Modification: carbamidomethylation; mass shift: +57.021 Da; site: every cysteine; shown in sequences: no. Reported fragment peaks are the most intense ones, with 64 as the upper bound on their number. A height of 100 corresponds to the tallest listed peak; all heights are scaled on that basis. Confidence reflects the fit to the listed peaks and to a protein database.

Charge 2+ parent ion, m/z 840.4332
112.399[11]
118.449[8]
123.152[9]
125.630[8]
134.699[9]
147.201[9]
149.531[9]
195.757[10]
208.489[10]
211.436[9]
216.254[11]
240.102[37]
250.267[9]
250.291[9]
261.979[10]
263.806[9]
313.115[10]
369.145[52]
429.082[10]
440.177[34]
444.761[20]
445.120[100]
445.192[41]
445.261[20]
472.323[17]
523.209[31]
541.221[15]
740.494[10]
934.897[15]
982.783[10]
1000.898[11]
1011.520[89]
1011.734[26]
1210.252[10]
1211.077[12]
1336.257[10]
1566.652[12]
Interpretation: (-17.03)-QQEATQPDDVIRIAL
How sure: 0.90
Error: -0.5 ppm | Matched intensity: 25% | Protein: Uncharacterized protein YncE (yncE, Q8X9X2) | Location: 339-353 | Taxon: Escherichia coli | Residues whose order the peaks leave open: Q1-Q2, Q6-I11, R12-L15
Ion assignments: {"b2+": 240.102, "b3+": 369.145, "b4+": 440.177, "y4+": 472.323, "b5-H2O+": 523.209, "b5+": 541.221}

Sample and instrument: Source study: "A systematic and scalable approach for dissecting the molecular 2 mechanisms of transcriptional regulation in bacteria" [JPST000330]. The biological source of the sample is Escherichia coli. The peptides result from digestion with trypsin. Spectra from LTQ Orbitrap Elite, fragmentation method HCD.